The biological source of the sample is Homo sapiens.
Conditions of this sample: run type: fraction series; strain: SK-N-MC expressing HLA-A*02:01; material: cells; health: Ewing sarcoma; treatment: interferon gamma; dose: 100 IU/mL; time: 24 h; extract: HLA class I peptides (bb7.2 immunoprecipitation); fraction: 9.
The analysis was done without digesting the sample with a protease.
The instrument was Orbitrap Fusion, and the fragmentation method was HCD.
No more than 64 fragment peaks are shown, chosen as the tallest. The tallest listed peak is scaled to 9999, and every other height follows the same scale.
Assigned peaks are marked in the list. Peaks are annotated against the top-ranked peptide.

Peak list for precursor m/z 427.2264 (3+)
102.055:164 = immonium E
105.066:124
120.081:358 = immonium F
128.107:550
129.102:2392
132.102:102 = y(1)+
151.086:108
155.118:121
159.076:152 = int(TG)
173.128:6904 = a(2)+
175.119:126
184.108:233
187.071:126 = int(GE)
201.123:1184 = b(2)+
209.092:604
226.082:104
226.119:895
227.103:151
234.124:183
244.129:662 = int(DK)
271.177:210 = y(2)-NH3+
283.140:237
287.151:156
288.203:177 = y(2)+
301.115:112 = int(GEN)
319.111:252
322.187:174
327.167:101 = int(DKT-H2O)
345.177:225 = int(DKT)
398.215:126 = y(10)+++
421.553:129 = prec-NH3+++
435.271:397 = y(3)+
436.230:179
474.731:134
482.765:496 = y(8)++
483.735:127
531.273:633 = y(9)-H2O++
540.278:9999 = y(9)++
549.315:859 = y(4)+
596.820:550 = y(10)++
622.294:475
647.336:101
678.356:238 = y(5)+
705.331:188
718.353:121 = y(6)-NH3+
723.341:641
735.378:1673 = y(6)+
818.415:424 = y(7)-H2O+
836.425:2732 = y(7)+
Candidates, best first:
#1 SIDKTGENFRL	0.99
Calculated monoisotopic mass: 1278.6568 Da
Precursor mass error: +0.4 ppm
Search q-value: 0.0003
Taxon: Homo sapiens
Order taken from the database: none